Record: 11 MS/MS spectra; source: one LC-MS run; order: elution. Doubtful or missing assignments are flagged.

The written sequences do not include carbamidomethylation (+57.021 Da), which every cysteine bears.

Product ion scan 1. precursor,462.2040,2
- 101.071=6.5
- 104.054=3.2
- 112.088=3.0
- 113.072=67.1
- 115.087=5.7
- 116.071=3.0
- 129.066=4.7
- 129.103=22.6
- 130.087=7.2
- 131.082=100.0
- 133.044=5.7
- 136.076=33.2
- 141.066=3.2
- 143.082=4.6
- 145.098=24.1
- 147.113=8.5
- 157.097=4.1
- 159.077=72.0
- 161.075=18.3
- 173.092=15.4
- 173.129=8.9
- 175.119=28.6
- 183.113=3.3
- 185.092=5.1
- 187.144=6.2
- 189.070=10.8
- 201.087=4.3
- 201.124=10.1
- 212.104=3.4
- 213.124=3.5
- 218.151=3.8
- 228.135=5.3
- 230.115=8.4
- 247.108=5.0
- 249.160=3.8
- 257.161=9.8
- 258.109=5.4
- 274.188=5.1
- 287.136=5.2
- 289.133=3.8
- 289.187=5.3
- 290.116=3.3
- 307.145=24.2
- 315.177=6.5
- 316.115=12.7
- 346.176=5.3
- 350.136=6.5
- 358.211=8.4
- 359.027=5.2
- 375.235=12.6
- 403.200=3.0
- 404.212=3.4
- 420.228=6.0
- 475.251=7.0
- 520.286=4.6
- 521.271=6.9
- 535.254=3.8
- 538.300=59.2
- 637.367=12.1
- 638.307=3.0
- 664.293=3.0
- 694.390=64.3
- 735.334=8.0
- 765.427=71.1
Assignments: 147.113 = y1 +K, 307.145 = y2 +C, 420.228 = y3 +I, 535.254 = y4 +D, 664.293 = y5 +E, 735.334 = y6 +A, 189.070 = b2 +GM, 129.103 = y1-H2O, 130.087 = y1-NH3, 289.133 = y2-H2O, 290.116 = y2-NH3, 403.200 = y3-NH3, 161.075 = a2, 104.054 = imm. M, 133.044 = imm. C(cam)
Rank 1: GMAEDICK 0.90
Elemental formula: C36H62N10O14S2 | Backbone bonds with an ion: 6 of 7

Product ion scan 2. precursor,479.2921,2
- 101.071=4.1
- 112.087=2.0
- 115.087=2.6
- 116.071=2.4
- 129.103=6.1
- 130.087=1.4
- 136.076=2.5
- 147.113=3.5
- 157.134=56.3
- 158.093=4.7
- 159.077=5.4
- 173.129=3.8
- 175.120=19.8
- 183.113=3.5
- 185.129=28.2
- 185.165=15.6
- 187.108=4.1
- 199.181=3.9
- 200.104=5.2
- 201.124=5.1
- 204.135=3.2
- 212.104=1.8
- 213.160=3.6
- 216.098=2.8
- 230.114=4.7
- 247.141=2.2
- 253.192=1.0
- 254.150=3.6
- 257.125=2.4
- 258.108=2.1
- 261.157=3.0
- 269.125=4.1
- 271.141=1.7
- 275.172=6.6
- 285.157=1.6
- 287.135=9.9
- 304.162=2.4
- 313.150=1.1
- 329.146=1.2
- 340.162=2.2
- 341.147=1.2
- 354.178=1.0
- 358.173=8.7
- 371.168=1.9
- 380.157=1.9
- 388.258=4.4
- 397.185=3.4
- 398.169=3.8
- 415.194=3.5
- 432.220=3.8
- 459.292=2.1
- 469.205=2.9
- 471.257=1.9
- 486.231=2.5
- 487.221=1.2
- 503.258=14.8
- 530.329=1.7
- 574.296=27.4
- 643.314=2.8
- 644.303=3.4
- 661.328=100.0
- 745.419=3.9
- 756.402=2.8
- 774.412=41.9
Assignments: 147.113 = y1 +K, 204.135 = y2 +G, 275.172 = y3 +A, 388.258 = y4 +I, 459.292 = y5 +A, 530.329 = y6 +A, 745.419 = y8 +TN, 213.160 = b2 +VL, 129.103 = y1-H2O, 130.087 = y1-NH3, 187.108 = y2-NH3, 185.165 = a2
Rank 1: VLTNAAIAGK 0.90
Elemental formula: C42H76N12O13 | Backbone bonds with an ion: 7 of 9

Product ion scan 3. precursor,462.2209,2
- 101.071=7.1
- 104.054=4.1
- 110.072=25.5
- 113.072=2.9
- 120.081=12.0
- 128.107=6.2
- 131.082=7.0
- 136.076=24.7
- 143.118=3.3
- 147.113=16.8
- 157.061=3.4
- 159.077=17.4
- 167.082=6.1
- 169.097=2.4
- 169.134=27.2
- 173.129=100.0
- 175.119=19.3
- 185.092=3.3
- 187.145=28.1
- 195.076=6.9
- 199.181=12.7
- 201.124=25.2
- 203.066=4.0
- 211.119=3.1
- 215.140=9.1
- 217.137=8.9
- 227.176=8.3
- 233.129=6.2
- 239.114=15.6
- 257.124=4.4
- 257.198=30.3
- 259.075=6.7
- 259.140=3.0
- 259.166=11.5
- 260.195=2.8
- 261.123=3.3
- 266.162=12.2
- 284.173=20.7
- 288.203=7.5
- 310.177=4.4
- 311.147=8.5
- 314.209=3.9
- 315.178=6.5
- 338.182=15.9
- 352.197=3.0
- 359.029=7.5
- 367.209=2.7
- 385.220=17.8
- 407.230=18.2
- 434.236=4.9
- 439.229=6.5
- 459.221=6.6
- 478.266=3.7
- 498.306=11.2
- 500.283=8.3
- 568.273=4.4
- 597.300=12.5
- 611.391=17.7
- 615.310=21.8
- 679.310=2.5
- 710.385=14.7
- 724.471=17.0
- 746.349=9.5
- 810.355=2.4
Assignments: 175.119 = y1 +R, 288.203 = y2 +L, 679.310 = y5 +DM[Oxidation]E, 810.355 = y6 +M, 500.283 = y4-CH4SO, 615.310 = y5-CH4SO, 746.349 = y6-CH4SO, 217.137 = a2, 104.054 = imm. M
Rank 1: LMDM[Oxidation]ELR 0.80; LM[Oxidation]DMELR 0.05
The peaks do not settle the modification site.

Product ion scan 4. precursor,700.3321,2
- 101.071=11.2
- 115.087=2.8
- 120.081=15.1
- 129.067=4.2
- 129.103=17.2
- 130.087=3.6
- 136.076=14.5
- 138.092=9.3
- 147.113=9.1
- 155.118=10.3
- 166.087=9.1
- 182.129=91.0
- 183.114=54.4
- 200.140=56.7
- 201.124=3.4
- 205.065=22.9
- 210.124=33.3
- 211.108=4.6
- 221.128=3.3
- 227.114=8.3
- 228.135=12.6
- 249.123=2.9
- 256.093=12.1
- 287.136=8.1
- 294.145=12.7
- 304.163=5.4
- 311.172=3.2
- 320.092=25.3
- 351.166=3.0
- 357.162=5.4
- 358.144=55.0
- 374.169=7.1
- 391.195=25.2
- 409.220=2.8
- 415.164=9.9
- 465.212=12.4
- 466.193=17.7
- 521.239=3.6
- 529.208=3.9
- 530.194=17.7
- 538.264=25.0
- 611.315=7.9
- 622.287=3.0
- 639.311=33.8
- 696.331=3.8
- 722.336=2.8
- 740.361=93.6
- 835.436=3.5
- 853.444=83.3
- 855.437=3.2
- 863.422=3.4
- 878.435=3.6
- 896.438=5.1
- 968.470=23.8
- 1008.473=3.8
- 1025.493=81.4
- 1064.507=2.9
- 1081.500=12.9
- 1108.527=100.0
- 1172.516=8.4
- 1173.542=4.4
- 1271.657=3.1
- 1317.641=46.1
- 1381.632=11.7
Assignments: 304.163 = y2 +RE, 391.195 = y3 +S, 538.264 = y4 +F, 639.311 = y5 +T, 740.361 = y6 +T, 853.444 = y7 +I, 968.470 = y8 +D, 1025.493 = y9 +G, 228.135 = b2 +QV, 287.136 = y2-NH3, 374.169 = y3-NH3, 521.239 = y4-NH3, 622.287 = y5-NH3, 835.436 = y7-H2O, 1008.473 = y9-NH3, 1108.527 = y10-CH4SO, 210.124 = b2-H2O, 211.108 = b2-NH3, 311.172 = b3-CH4SO, 357.162 = b3-H2O, 358.144 = b3-NH3, 415.164 = b4-NH3, 529.208 = b5-H2O, 530.194 = b5-NH3, 101.071 = a1, 200.140 = a2, 205.065 = internal M[Oxidation]G, 221.128 = internal TF-CO, 249.123 = internal TF, 320.092 = internal M[Oxidation]GD, 120.081 = imm. F
Rank 1: QVM[Oxidation]GDITTFSRE 0.99
Elemental formula: C58H94N16O22S | Backbone bonds with an ion: 9 of 11

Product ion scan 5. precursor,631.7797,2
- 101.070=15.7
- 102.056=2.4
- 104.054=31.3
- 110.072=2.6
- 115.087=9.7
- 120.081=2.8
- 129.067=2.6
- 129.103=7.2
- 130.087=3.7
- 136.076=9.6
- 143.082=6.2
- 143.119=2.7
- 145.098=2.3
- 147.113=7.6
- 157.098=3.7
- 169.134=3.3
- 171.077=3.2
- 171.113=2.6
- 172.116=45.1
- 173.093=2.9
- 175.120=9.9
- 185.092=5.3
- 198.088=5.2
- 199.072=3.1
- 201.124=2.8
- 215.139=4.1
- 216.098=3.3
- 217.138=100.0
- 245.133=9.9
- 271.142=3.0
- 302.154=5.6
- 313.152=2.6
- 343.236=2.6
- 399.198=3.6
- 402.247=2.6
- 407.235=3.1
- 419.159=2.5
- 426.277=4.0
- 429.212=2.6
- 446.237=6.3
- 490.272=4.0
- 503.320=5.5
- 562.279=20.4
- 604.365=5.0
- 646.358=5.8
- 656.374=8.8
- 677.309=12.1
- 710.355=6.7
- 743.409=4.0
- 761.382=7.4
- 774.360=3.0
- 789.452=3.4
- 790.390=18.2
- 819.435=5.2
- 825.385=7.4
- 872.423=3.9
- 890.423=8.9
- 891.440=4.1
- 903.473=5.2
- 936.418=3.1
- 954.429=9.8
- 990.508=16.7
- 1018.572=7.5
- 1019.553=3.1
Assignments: 147.113 = y1 +K, 407.235 = y3 +M[Oxidation]L, 774.360 = y6 +GYM[Oxidation], 245.133 = b2 +ML, 129.103 = y1-H2O, 130.087 = y1-NH3, 343.236 = y3-CH4SO, 490.272 = y4-CH4SO, 710.355 = y6-CH4SO, 825.385 = y7-CH4SO, 954.429 = y8-CH4SO, 217.138 = a2, 102.056 = imm. E, 104.054 = imm. M, 136.076 = imm. Y
Rank 1: MLEDGYM[Oxidation]M[Oxidation]LK 0.90
Elemental formula: C53H87N11O18S3 | Backbone bonds with an ion: 4 of 9

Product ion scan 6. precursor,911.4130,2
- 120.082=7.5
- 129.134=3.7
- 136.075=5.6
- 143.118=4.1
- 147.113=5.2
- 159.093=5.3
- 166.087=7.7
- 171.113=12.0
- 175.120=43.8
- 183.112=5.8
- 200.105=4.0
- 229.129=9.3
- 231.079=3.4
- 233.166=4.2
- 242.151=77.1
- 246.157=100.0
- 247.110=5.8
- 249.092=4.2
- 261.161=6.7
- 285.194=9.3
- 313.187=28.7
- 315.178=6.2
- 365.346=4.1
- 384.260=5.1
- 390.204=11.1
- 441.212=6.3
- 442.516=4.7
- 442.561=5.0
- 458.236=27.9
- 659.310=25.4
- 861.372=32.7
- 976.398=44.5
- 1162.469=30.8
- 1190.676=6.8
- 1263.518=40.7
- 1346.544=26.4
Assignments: 175.120 = y1 +R, 246.157 = y2 +A, 458.236 = y4 +PD, 659.310 = y6 +SN, 861.372 = y8 +SD, 976.398 = y9 +D, 1162.469 = y10 +W, 1263.518 = y11 +T, 242.151 = b3 +AGL, 313.187 = b4 +A, 229.129 = y2-NH3, 441.212 = y4-NH3, 285.194 = a4, 143.118 = internal GL-CO, 171.113 = internal GL, 231.079 = internal M[Oxidation]T-H2O, 247.110 = internal VM[Oxidation], 249.092 = internal M[Oxidation]T, 159.093 = imm. W
Rank 1: AGLAVM[Oxidation]TWDSDSNPDAR 0.99
Elemental formula: C75H116N22O29S | Backbone bonds with an ion: 10 of 16

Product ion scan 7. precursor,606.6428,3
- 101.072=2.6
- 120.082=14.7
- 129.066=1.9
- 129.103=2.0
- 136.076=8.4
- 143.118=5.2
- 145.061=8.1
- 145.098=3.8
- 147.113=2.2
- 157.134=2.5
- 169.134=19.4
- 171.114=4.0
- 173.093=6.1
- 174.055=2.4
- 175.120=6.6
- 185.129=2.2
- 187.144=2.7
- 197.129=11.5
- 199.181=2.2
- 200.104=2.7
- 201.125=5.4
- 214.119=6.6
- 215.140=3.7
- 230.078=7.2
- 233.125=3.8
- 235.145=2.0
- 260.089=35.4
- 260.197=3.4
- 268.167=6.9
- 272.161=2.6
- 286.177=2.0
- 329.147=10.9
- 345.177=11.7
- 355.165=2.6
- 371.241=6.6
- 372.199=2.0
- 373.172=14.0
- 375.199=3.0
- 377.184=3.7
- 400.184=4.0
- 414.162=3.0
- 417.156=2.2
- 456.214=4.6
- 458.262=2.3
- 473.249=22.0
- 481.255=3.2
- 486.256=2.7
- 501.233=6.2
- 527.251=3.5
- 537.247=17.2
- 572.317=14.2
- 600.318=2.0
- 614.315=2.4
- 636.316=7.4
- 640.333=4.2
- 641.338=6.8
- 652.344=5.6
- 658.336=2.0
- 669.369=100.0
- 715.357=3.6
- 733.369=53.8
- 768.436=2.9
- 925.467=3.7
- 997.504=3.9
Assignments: 175.120 = y1 +R, 537.247 = y4 +TNM[Oxidation], 636.316 = y5 +V, 733.369 = y6 +P, 145.061 = b2 +SG, 260.089 = b3 +D, 373.172 = b4 +I, 486.256 = b5 +I, 372.199 = y3-CH4SO, 473.249 = y4-CH4SO, 572.317 = y5-CH4SO, 669.369 = y6-CH4SO, 715.357 = y6-H2O, 768.436 = y7-CH4SO, 997.504 = y9-CH4SO, 355.165 = b4-H2O, 640.333 = b7-H2O, 345.177 = a4, 458.262 = a5, 268.167 = internal ITA-H2O, 272.161 = internal TAV, 286.177 = internal ITA, 329.147 = internal VND, 400.184 = internal AVND
Rank 1: SGDIITAVNDVPVTNM[Oxidation]R 0.99
Elemental formula: C75H128N22O28S | Backbone bonds with an ion: 8 of 16

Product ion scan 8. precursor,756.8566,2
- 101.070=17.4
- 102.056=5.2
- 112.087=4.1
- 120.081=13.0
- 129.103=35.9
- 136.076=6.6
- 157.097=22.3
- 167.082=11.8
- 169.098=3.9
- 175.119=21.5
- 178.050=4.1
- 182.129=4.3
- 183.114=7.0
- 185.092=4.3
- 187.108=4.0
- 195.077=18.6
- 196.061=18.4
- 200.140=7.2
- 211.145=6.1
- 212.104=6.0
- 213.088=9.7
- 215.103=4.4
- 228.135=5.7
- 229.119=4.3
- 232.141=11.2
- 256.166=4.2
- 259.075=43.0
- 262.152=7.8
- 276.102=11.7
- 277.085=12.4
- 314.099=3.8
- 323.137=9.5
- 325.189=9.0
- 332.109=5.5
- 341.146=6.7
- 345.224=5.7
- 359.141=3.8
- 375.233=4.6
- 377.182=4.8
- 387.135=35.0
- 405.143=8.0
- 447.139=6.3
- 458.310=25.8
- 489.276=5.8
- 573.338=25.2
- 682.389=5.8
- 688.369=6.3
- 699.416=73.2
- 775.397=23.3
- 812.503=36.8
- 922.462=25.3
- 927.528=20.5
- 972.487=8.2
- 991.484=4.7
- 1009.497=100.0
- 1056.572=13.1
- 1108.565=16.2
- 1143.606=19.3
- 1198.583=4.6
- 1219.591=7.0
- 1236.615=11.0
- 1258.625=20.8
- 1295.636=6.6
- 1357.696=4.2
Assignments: 175.119 = y1 +R, 232.141 = y2 +G, 345.224 = y3 +L, 458.310 = y4 +L, 573.338 = y5 +D, 688.369 = y6 +D, 775.397 = y7 +S, 922.462 = y8 +F, 1009.497 = y9 +S, 1108.565 = y10 +V, 1236.615 = y11 +Q, 277.085 = b2 +EM[Oxidation], 405.143 = b3 +Q, 991.484 = y9-H2O, 1219.591 = y11-NH3, 213.088 = b2-CH4SO, 259.075 = b2-H2O, 341.146 = b3-CH4SO, 387.135 = b3-H2O, 102.056 = a1, 169.098 = internal VS-H2O, 187.108 = internal VS, 200.140 = internal QV-CO, 228.135 = internal QV, 229.119 = internal DL, 276.102 = internal M[Oxidation]Q, 101.070 = imm. Q, 112.087 = imm. R-NH3, 120.081 = imm. F
Rank 1: EM[Oxidation]QVSFSDDLLGR 0.99
Elemental formula: C63H101N17O24S | Backbone bonds with an ion: 11 of 12

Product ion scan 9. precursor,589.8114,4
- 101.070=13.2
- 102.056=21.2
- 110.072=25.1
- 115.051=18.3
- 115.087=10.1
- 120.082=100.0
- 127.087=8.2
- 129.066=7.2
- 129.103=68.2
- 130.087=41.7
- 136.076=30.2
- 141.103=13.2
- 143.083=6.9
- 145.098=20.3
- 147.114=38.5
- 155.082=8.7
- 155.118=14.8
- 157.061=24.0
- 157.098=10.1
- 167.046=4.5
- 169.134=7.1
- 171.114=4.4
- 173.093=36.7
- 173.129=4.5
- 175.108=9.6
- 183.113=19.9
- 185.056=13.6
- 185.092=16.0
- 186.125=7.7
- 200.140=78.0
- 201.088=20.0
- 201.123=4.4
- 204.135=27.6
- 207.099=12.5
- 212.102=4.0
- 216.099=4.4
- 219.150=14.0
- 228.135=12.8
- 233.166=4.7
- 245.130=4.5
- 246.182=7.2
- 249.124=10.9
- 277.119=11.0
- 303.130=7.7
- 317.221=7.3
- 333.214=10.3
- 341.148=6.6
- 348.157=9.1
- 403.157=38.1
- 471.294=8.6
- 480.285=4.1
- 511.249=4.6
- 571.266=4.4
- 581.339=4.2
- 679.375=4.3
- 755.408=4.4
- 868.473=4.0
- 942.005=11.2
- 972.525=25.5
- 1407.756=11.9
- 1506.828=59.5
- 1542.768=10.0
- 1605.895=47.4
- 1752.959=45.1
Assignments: 147.114 = y1 +K, 246.182 = y2 +V, 333.214 = y3 +S, 480.285 = y4 +F, 581.339 = y5 +T, 1407.756 = y12, 1506.828 = y13 +V, 1605.895 = y14 +V, 1752.959 = y15 +F, 303.130 = b3 +SNT, 129.103 = y1-H2O, 130.087 = y1-NH3, 868.473 = y15-NH3 2+, 185.056 = b2-NH3, 348.157 = internal AEF, 101.070 = imm. Q, 102.056 = imm. E, 120.082 = imm. F
Rank 1: SNTTAEFVVIRDGKEQTFSVK 0.99
Elemental formula: C103H166N28O35 | Backbone bonds with an ion: 10 of 20

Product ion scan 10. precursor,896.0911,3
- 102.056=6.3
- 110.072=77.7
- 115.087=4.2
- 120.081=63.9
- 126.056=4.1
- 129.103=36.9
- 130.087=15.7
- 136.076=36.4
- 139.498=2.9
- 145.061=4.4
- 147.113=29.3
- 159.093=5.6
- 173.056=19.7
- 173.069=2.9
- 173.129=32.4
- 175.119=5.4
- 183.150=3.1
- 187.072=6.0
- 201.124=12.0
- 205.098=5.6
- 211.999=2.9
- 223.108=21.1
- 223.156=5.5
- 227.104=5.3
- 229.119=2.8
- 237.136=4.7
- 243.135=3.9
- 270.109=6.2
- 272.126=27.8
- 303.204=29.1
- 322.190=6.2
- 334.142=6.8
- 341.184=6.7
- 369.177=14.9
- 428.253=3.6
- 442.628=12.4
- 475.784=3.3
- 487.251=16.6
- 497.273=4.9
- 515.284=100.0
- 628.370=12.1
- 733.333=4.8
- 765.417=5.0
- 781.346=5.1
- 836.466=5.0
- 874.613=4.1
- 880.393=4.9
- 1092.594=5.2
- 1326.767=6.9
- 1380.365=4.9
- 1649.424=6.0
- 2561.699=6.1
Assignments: 147.113 = y1 +K, 303.204 = y3 +GV, 515.284 = y5 +PD, 628.370 = y6 +I, 836.466 = y8 +AH, 173.056 = b2 +DG, 272.126 = b3 +V, 129.103 = y1-H2O, 130.087 = y1-NH3, 497.273 = y5-H2O, 145.061 = a2, 187.072 = internal GE, 205.098 = internal FG, 237.136 = internal HV, 270.109 = internal PDG, 322.190 = internal LAH, 334.142 = internal FGE, 369.177 = internal PDGV, 102.056 = imm. E, 110.072 = imm. H, 120.081 = imm. F, 136.076 = imm. Y
Rank 1: DGVFGEYFHVNDADGNLAHIPDGVK 0.90
Elemental formula: C120H172N32O39 | Backbone bonds with an ion: 7 of 24

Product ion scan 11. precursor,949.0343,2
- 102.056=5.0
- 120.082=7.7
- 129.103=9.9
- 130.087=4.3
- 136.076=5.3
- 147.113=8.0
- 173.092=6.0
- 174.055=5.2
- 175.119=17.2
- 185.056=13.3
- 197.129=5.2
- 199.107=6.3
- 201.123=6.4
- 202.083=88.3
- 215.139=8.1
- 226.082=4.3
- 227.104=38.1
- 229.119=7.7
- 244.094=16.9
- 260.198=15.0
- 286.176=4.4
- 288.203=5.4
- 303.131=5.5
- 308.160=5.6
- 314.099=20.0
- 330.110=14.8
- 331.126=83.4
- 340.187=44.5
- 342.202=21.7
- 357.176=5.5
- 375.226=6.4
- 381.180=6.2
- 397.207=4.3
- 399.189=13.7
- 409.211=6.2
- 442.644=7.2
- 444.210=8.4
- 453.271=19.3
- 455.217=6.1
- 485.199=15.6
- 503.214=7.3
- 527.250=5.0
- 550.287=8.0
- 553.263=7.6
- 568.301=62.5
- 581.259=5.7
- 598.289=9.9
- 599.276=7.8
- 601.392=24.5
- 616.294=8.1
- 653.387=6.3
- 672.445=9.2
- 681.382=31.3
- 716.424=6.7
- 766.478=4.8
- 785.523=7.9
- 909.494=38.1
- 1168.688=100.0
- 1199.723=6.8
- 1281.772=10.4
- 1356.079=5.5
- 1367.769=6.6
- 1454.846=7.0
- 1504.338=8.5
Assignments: 147.113 = y1 +K, 260.198 = y2 +L, 375.226 = y3 +D, 601.392 = y5 +LL, 716.424 = y6 +D, 1168.688 = y10, 1281.772 = y11 +I, 202.083 = b2 +SN, 331.126 = b3 +E, 444.210 = b4 +I, 616.294 = b6 +TA, 129.103 = y1-H2O, 130.087 = y1-NH3, 185.056 = b2-NH3, 314.099 = b3-NH3, 527.250 = b5-H2O, 598.289 = b6-H2O, 303.131 = a3, 173.092 = internal TA, 197.129 = internal IT-H2O, 199.107 = internal PE-CO, 201.123 = internal LD-CO, 215.139 = internal IT, 226.082 = internal NE-H2O, 227.104 = internal PE, 229.119 = internal LD, 244.094 = internal NE, 286.176 = internal ITA, 340.187 = internal IPE, 342.202 = internal LLD, 357.176 = internal NEI, 453.271 = internal IPEL, 568.301 = internal PELLD, 681.382 = internal PELLDL, 102.056 = imm. E
Rank 1: SNEITAIPELLDLLDLK 0.99
Elemental formula: C85H145N19O29 | Backbone bonds with an ion: 10 of 16

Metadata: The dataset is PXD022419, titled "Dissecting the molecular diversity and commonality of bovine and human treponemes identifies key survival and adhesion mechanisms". Recorded for this sample: organism: Treponema sp. T19; material: cell pellet. The proteins were cleaved with trypsin. The measurements were made on Q Exactive.